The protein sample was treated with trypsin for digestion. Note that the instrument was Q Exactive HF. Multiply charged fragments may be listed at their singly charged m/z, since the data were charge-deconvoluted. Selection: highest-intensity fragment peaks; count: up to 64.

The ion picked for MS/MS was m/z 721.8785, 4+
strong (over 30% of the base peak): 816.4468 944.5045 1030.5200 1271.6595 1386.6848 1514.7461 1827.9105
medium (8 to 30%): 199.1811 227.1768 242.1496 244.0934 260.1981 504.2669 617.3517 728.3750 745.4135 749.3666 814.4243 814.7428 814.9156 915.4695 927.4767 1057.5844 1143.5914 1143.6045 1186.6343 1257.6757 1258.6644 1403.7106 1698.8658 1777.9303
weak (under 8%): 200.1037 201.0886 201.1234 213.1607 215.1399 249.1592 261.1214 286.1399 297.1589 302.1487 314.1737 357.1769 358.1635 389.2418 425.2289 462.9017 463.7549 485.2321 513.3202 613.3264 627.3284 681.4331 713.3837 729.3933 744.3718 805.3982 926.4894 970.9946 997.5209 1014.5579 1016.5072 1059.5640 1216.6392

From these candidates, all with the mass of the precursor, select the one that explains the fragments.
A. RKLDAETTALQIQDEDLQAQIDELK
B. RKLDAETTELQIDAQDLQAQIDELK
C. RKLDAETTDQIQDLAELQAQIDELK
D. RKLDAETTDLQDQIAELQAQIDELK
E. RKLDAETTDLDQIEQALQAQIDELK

D
The b and y ion matches total 12 for A, 12 for B, 19 for C, 21 for D and 17 for E.

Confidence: 0.99
Peak annotations:
- 260.1981: y2
- 389.2418: y3
- 504.2669: y4
- 617.3517: y5
- 745.4135: y6
- 816.4468: y7
- 944.5045: y8
- 1057.5844: y9
- 1186.6343: y10
- 1257.6757: y11
- 513.3202: b4
- 1030.5200: b9
- 1143.6045: b10
- 1271.6595: b11
- 1386.6848: b12
- 462.9017: b12+++
- 1514.7461: b13
- 814.4243: b14++
- 1698.8658: b15
- 1827.9105: b16
- 970.9946: b17++
- 728.3750: y6-NH3
- 926.4894: y8-H2O
- 927.4767: y8-NH3
- 463.7549: y8-H2O++
- 627.3284: b11-H2O++
- 749.3666: b13-NH3++
- 200.1037: internal QA
- 201.0886: internal AE
- 242.1496: internal LQ
- 244.0934: internal QD
- 314.1737: internal IAE
- 357.1769: internal DLQ
- 358.1635: internal IDE